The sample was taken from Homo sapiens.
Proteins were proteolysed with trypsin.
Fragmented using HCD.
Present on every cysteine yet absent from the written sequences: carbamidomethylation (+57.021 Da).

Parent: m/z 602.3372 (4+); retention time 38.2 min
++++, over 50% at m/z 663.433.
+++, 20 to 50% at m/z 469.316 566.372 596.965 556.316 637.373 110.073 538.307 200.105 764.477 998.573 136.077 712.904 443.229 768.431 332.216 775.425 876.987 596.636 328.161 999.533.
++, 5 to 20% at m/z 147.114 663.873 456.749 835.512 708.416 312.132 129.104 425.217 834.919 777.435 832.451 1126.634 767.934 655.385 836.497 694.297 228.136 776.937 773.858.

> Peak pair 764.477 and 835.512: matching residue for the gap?
The observed gap, 71.035, agrees with the residue mass of alanine (A), 71.037.

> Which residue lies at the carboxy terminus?
K, that is, lysine.

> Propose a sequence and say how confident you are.
- INSQLVAQQVAQQYATPPPPKK [very high, 99%]

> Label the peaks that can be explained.
147.114 y1 | 469.316 y4 | 566.372 y5 | 663.433 y6 | 332.216 y6(2+) | 764.477 y7 | 835.512 y8 | 998.573 y9 | 1126.634 y10 | 712.904 y13(2+) | 776.937 y14(2+) | 228.136 b2 | 443.229 b4 | 556.316 b5 | 655.385 b6 | 129.104 y1-18 | 767.934 y14-18(2+) | 768.431 y14-17(2+) | 832.451 y15-17(2+) | 425.217 b4-18 | 538.307 b5-18 | 637.373 b6-18 | 708.416 b7-18 | 200.105 int AQ | 136.077 immonium Y | 777.435 y14(2+) M+1

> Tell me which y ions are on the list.
y1, y4, y5, y6, y7, y8, y9, y10, y13 and y14.

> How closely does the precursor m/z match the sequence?
Computed m/z 602.3339, giving +5.4 ppm error.

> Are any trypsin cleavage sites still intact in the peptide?
Yes, 1; the enzyme did not cut after K21.